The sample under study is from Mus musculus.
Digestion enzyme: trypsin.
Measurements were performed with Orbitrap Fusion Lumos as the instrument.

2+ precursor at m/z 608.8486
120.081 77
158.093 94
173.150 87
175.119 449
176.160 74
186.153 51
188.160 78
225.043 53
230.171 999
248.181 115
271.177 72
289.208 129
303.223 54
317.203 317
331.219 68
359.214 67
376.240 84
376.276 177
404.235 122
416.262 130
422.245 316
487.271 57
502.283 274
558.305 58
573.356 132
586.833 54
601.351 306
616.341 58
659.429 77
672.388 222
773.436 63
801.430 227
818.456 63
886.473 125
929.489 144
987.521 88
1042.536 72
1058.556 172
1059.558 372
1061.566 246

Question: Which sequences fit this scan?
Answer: (tmt)-TGNVAEQLR
Est. probability: 99%
Other candidates: none

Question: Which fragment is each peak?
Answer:
  175.119 y1
  416.262 y3
  616.341 y5
  886.473 y8
  331.219 b1
  502.283 b3
  601.351 b4
  672.388 b5
  801.430 b6
  929.489 b7
  158.093 y1-NH3
  271.177 y2-NH3
  303.223 a1
  573.356 a4
  773.436 a6
  230.171 tag ion

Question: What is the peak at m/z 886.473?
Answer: The signal at m/z 886.473 is annotated y8: the last 8 residues (GNVAEQLR), charge 1+.

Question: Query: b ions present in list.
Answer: b1, b3, b4, b5, b6 and b7.

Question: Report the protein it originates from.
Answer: Prostaglandin reductase 2 (Ptgr2, Q8VDQ1), residues 210 to 218.

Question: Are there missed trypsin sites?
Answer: Zero missed sites.